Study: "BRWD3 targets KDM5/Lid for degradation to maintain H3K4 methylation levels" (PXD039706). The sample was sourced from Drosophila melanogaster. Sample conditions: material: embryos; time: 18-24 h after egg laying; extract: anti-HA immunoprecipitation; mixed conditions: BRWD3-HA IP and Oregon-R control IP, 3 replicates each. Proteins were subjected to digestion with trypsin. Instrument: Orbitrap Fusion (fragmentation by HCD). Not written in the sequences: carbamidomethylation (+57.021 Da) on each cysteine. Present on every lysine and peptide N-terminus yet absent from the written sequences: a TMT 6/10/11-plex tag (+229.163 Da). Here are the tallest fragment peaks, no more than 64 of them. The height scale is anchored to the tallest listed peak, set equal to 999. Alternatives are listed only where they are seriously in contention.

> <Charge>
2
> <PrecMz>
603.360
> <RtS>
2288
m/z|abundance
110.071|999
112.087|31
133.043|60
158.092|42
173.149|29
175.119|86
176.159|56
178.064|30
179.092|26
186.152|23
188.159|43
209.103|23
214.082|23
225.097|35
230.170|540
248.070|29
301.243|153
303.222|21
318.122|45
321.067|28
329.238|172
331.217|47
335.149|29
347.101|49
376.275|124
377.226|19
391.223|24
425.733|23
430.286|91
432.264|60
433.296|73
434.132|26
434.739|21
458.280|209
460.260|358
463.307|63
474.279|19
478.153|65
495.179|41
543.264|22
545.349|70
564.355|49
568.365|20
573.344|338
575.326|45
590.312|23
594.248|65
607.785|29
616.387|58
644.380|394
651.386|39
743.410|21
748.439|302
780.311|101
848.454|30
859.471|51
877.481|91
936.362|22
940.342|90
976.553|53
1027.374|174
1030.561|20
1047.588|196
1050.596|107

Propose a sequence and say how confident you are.
VEPSTSK
Probability correct: 99%
Not ruled out: none in contention

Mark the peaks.
230.170 → cleaved tag
301.243 → a1
329.238 → b1
376.275 → y1
430.286 → a2
458.280 → b2
463.307 → y2
564.355 → y3
651.386 → y4
743.410 → b5
748.439 → y5
859.471 → y6-H2O
877.481 → y6

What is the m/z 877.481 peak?
The ion at m/z 877.481 is y6, corresponding to the last 6 residues (EPSTSK), charge 1+.

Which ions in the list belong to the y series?
y1, y2, y3, y4, y5 and y6.